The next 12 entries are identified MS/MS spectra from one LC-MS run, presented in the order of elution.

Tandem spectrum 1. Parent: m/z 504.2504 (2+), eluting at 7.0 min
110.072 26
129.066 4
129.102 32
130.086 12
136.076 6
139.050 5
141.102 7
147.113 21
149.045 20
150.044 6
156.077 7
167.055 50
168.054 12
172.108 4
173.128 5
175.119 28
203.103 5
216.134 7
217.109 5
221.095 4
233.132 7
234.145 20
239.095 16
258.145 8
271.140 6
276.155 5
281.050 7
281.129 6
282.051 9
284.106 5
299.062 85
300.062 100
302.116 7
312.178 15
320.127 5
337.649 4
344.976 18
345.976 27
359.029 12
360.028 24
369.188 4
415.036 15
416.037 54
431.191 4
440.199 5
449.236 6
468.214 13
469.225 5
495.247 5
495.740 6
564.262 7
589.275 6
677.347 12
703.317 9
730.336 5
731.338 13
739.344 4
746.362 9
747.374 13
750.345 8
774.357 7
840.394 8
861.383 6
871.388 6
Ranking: {"RTAMENASK": "good, 90%"}
Molecular formula: C39H70N14O15S; Precursor neutral mass: 1006.486 Da; Residues the ladder does not order: R1-T2, A3-E5
What each peak is: y1-H2O 129.10, y1-NH3 130.09, y1 147.11, y2-H2O 216.13, y2 234.15, prec-H2O^2 495.25, prec-NH3^2 495.74, b5 589.28, b6 703.32, a7 746.36, y7 750.35, b7 774.36, b8 861.38

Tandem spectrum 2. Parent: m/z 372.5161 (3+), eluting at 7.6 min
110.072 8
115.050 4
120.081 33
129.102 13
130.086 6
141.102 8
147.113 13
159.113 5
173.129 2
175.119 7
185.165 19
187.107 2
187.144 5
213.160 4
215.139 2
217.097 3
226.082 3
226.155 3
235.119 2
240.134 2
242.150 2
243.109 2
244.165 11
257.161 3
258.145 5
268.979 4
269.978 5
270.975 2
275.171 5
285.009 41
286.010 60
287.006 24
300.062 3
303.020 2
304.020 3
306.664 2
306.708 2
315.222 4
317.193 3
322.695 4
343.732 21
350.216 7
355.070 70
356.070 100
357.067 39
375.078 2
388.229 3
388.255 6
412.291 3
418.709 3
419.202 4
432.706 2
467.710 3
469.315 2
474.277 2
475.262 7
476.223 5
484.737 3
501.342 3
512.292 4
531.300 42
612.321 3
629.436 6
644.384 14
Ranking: {"FNQNHSAAAR": "good, 90%"}
Molecular formula: C46H70N18O15; Precursor neutral mass: 1114.526 Da; Residues the ladder does not order: N2-N4
What each peak is: Imm-H 110.07, Imm-F 120.08, y1 175.12, y6^2 306.66, y3 317.19, y4 388.23, y8-H2O^2 418.71, y8-NH3^2 419.20, y5 475.26, y9-NH3^2 476.22, y9^2 484.74, y6 612.32

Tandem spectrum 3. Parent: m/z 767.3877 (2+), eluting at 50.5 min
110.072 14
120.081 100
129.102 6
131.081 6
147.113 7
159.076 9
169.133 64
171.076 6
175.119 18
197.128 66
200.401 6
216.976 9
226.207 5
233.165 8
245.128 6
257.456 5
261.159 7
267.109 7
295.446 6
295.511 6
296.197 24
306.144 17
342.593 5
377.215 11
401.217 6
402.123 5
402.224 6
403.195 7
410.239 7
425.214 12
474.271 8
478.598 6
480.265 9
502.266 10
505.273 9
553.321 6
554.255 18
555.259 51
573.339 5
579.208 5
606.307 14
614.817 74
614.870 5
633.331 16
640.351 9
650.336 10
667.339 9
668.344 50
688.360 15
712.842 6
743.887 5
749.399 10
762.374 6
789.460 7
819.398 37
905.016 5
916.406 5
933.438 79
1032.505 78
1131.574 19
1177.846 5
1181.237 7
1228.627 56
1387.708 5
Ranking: {"TGFPVVNGEQQTTR": "firm, 99%"}
Molecular formula: C65H104N20O23; Precursor neutral mass: 1532.761 Da; Residues the ladder does not order: T1-G2
What each peak is: Imm-F 120.08, a2 131.08, b2 159.08, internal PV-CO 169.13, y1 175.12, internal PV 197.13, internal FP 245.13, internal PVV 296.20, b3 306.14, y3 377.22, internal GFPV 401.22, b4 403.20, internal PVVN 410.24, a5 474.27, b5 502.27, y4 505.27, y11-NH3^2 606.31, y11^2 614.82, y5 633.33, y6 762.37, y7 819.40, y8-NH3 916.41, y8 933.44, y9 1032.51, y10 1131.57, y11 1228.63

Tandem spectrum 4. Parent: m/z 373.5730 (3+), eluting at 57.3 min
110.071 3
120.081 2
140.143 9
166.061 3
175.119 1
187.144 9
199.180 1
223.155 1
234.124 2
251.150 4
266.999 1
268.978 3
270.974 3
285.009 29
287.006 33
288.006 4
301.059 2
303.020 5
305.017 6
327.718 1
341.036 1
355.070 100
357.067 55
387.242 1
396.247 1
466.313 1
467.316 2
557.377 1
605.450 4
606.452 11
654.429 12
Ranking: {"TIIHPGVILR": "good, 90%"}
Molecular formula: C52H91N15O12; Precursor neutral mass: 1117.697 Da; Residues the ladder does not order: T1-I3, G6-L9
What each peak is: Imm-H 110.07, y1 175.12, a2 187.14, y6^2 327.72, y7^2 396.25, y5 557.38, y6 654.43

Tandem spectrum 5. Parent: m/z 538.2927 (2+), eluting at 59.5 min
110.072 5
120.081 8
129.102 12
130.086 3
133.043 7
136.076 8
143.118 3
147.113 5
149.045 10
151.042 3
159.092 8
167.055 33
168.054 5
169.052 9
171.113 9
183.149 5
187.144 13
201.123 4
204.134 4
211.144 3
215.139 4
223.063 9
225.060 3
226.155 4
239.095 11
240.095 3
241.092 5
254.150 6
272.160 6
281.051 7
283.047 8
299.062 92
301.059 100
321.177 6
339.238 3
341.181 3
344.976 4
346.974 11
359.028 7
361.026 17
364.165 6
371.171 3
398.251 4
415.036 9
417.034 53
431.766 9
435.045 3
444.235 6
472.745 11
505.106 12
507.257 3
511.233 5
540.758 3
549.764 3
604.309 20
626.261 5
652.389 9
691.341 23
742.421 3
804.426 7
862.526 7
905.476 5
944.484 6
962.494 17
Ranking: {"IGTLSPWSSK": "firm, 99%"}
Molecular formula: C49H78N12O15; Precursor neutral mass: 1074.571 Da; Residues the ladder does not order: none
What each peak is: y1-H2O 129.10, y1-NH3 130.09, a2 143.12, y1 147.11, Imm-W 159.09, b2 171.11, b3-H2O 254.15, b3 272.16, y3 321.18, internal SPW 371.17, y8-H2O^2 444.24, y9-H2O^2 472.75, y4 507.26, y5 604.31, y6 691.34, y7 804.43, y8 905.48, y9-H2O 944.48, y9 962.49

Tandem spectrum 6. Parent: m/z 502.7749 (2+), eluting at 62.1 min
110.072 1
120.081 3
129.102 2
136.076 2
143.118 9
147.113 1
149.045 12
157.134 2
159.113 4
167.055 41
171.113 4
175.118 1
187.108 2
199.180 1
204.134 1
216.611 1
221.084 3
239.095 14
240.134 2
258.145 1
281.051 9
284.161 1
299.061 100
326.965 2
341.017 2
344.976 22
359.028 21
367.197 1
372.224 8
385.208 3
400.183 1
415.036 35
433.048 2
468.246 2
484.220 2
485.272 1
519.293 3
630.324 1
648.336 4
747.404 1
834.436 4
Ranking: {"GLSVEFPAGK": "good, 90%"}
Molecular formula: C46H73N11O14; Precursor neutral mass: 1003.535 Da; Residues the ladder does not order: G1-L2, P7-A8
What each peak is: Imm-F 120.08, y1-H2O 129.10, a2 143.12, y1 147.11, b2 171.11, y2-NH3 187.11, y2 204.13, b3-H2O 240.13, b3 258.15, y4 372.22, b5-H2O 468.25, y5 519.29, y6-H2O 630.32, y6 648.34, y7 747.40, y8 834.44

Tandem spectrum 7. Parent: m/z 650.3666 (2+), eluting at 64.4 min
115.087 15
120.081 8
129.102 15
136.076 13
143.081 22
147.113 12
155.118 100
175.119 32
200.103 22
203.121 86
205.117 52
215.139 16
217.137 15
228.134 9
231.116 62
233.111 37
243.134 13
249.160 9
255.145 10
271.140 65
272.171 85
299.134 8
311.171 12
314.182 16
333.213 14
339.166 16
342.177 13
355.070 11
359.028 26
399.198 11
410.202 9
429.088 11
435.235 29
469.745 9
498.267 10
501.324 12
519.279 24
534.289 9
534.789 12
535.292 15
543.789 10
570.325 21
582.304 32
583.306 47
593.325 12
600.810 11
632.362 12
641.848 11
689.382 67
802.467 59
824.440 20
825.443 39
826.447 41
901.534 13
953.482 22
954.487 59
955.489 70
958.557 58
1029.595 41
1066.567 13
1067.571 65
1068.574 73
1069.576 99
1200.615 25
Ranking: {"AAQAGVLGLGESVK": "firm, 99%"}
Molecular formula: C56H98N16O19; Precursor neutral mass: 1298.719 Da; Residues the ladder does not order: G10-E11, S12-V13
What each peak is: a2 115.09, y1-H2O 129.10, b2 143.08, y1 147.11, internal AGV 228.13, b3 271.14, a4 314.18, y3 333.21, b4 342.18, b5 399.20, b6 498.27, y5 519.28, y12-H2O^2 570.33, y6 632.36, prec-NH3^2 641.85, y7 689.38, y8 802.47, y9 901.53, y10 958.56, y11 1029.60

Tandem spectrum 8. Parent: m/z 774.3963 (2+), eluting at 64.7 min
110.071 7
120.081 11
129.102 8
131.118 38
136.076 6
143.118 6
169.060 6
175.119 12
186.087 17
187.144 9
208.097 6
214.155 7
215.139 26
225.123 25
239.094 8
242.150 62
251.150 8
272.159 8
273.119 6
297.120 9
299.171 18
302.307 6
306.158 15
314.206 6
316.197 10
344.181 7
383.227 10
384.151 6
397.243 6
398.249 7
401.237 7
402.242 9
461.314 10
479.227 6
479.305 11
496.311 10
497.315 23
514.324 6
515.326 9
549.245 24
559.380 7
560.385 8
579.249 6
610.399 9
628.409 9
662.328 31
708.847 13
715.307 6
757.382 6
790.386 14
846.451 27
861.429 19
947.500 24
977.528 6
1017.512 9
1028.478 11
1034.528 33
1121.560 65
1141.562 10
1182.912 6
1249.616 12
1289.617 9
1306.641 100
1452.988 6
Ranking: {"LQGQSSTAIINEMR": "firm, 99%"}
Molecular formula: C63H110N20O23S; Precursor neutral mass: 1546.778 Da; Residues the ladder does not order: L1-Q2, A8-I9, N11-E12
What each peak is: y1 175.12, internal QG 186.09, a2 214.16, b2-NH3 225.12, b2 242.15, internal GQS 273.12, b3 299.17, y2 306.16, y4 549.25, y5 662.33, y13-H2O^2 708.85, y7 846.45, y8 947.50, y9 1034.53, y10 1121.56, y11 1249.62, y12-NH3 1289.62, y12 1306.64

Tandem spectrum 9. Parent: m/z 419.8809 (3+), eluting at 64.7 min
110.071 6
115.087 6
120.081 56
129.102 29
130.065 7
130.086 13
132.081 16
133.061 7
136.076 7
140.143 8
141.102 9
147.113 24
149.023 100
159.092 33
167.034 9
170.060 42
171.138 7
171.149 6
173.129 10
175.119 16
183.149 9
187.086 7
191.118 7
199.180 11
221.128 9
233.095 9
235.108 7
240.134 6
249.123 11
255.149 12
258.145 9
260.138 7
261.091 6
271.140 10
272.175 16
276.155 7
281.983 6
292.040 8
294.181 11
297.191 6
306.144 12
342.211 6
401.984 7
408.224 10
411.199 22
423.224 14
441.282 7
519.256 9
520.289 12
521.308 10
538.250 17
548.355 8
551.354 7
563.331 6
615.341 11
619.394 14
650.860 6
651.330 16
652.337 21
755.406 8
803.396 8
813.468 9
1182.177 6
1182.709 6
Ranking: {"MEK[GG]SFLNFK": "firm, 99%"}
Molecular formula: C57H88N14O16S; Precursor neutral mass: 1256.621 Da; Residues the ladder does not order: M1-E2, S4-F5
What each peak is: Imm-F 120.08, y1-H2O 129.10, y1-NH3 130.09, y1 147.11, a2 233.10, b2 261.09, y2 294.18, y3 408.22, y4 521.31, y6 755.41

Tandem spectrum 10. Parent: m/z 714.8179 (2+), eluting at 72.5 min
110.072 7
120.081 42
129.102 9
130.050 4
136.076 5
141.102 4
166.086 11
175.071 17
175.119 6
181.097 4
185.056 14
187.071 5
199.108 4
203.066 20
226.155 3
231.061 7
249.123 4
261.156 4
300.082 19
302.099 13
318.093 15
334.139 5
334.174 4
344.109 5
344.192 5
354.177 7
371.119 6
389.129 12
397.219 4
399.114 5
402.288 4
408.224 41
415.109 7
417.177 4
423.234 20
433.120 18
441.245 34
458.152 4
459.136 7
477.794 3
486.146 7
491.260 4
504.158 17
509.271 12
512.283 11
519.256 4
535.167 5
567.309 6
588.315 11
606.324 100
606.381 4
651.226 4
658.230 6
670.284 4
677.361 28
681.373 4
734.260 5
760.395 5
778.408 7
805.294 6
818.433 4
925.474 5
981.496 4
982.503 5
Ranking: {"DSDDAFTAPTK[GG]F": "firm, 99%"}
Molecular formula: C62H89N15O24; Precursor neutral mass: 1427.621 Da; Residues the ladder does not order: D1-S2
What each peak is: Imm-F 120.08, y1 166.09, a2 175.07, internal PT-H2O 181.10, b2-H2O 185.06, internal DA 187.07, internal PT 199.11, b2 203.07, internal DD 231.06, internal FT 249.12, b3-H2O 300.08, internal DDA 302.10, b3 318.09, internal DAF 334.14, internal TK[GG] 344.19, internal SDDA 389.13, y2 408.22, b4-H2O 415.11, internal PTK[GG]-H2O 423.23, b4 433.12, internal PTK[GG] 441.25, b5-H2O 486.15, y3-H2O 491.26, b5 504.16, y3 509.27, internal APTK[GG] 512.28, y4-H2O 588.32, y4 606.32, b6 651.23, y5 677.36, b7-H2O 734.26, y6-H2O 760.40, y6 778.41, b8-H2O 805.29, y7 925.47

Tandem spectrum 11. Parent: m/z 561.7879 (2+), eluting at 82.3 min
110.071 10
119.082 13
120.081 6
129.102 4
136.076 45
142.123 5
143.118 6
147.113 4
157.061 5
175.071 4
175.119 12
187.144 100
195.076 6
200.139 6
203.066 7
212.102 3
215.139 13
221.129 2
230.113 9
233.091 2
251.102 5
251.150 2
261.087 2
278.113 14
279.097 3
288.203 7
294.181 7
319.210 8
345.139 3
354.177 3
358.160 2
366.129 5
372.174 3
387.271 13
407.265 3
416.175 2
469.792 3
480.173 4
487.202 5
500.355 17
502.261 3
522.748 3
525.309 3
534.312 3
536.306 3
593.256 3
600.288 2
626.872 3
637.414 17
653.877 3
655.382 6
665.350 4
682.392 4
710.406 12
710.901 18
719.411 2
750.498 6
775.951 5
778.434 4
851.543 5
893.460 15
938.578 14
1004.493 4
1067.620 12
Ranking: {"TQDLEELFK": "good, 90%"}
Molecular formula: C50H79N11O18; Precursor neutral mass: 1121.561 Da; Residues the ladder does not order: T1-Q2
What each peak is: Imm-F 120.08, y1-H2O 129.10, y1 147.11, b2-H2O 212.10, b2 230.11, y2 294.18, b3 345.14, y3 407.27, y8-H2O^2 502.26, y4 536.31, y5 665.35, y6 778.43, y7 893.46, y8-NH3 1004.49

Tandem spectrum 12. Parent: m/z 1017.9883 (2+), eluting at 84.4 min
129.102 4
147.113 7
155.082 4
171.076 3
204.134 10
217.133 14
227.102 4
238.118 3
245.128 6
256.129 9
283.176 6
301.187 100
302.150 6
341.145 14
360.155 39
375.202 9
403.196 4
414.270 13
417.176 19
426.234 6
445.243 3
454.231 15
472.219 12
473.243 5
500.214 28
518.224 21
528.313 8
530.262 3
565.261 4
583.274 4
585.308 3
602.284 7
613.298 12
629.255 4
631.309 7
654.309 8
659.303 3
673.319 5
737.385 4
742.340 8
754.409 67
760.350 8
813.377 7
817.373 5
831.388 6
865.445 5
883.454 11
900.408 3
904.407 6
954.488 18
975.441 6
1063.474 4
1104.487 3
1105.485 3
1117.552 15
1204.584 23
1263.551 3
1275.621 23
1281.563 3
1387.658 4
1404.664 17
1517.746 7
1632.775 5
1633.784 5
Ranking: {"TGPFDLEASYAEPENLPGK": "firm, 99%"}
Molecular formula: C91H135N21O32; Precursor neutral mass: 2033.962 Da; Residues the ladder does not order: T1-P3, P13-E14
What each peak is: y1-H2O 129.10, y1 147.11, internal GP 155.08, y2 204.13, internal PF-CO 217.13, internal EP 227.10, b3-H2O 238.12, internal PF 245.13, b3 256.13, y3-H2O 283.18, y3 301.19, internal GPF 302.15, internal PEN 341.15, internal PFD 360.16, a4 375.20, b4 403.20, y4 414.27, internal GPFD 417.18, internal PENL 454.23, b5-H2O 500.21, b5 518.22, y5 528.31, internal PFDLE 602.28, b6-H2O 613.30, b6 631.31, internal PFDLEA 673.32, y7-NH3 737.39, b7-H2O 742.34, y7 754.41, b7 760.35, b8-H2O 813.38, b8 831.39, y8-H2O 865.45, y8 883.45, b9-H2O 900.41, y9 954.49, b10-H2O 1063.47, y10 1117.55, y11 1204.58, b12-H2O 1263.55, y12 1275.62, b12 1281.56, y13 1404.66, y14 1517.75, y15 1632.78, y15 isotope 1633.78

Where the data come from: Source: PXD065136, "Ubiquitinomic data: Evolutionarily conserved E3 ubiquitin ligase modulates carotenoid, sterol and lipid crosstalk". Sample origin: Phaffia rhodozyma. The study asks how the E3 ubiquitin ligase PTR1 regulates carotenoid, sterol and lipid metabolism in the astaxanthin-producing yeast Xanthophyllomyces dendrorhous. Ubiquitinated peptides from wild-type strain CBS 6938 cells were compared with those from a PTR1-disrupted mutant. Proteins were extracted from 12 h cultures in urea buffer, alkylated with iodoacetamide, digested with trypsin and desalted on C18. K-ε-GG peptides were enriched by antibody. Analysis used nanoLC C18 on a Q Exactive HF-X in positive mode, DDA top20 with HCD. The protein sample was treated with trypsin for digestion. Instrument: Q Exactive HF-X; fragmentation: HCD.